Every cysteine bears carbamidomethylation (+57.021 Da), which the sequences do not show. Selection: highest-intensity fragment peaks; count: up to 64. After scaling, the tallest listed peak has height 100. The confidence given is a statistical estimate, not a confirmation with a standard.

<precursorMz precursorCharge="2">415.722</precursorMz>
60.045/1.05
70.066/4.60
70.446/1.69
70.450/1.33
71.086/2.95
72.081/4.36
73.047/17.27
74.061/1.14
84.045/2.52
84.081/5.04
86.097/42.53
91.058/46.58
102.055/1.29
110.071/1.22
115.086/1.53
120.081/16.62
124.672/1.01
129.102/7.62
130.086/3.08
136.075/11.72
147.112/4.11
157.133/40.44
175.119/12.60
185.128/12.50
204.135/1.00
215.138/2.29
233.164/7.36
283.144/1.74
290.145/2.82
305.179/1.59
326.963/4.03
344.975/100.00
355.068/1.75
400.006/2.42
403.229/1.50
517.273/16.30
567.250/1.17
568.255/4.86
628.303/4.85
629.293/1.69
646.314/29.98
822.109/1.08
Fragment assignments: 175.12 (y1) | 290.15 (y2) | 403.23 (y3) | 517.27 (y4) | 646.31 (y5) | 185.13 (b2) | 628.30 (y5-H2O) | 629.29 (y5-NH3) | 157.13 (a2) | 84.05 (immonium E-H2O) | 86.10 (immonium L/I) | 102.06 (immonium E)
Peptide call: ALENLDR (0.50); AIENLDR (0.50)
Precursor neutral mass: 829.429 Da

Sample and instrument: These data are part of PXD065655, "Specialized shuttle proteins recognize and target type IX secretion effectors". Sample species: Flavobacterium johnsoniae. The sample: strain: CJ1827 (streptomycin-resistant derivative of ATCC 17061); material: cell lysate; medium: Casitone Yeast Extract (CYE); extract: anti-GFP co-immunoprecipitation after DSSO cross-linking. The proteins had been digested by trypsin. Spectra were acquired on Q Exactive Plus. Fragments with a clear isotope pattern were recalculated as singly charged ions.